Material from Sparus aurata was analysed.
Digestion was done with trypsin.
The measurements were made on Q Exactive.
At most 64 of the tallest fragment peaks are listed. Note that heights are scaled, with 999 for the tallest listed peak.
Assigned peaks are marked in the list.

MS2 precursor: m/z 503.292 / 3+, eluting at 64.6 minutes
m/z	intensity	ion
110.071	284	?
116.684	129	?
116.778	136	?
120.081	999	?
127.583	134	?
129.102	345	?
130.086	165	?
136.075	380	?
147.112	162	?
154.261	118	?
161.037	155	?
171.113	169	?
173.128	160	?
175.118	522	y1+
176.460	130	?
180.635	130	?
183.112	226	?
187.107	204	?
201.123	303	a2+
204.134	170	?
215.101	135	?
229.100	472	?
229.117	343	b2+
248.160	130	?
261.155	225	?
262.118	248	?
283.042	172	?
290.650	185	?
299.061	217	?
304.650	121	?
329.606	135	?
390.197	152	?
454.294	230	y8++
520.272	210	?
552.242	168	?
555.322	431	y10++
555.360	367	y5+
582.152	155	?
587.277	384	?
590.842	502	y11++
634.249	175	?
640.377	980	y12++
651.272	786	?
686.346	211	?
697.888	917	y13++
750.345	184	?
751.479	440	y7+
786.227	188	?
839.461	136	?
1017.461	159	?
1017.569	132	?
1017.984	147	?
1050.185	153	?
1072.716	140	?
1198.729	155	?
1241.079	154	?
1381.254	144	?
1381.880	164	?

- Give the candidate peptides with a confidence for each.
  IDVASDRPVPAVLR
Certainty: 99%
Not ruled out: nothing close

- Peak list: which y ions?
  y1, y5, y7, y8, y10, y11, y12 and y13.

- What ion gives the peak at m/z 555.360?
  The ion y5+ accounts for m/z 555.360: the last 5 residues (PAVLR), charge 1+.

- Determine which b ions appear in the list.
  b2.

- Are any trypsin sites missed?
  No.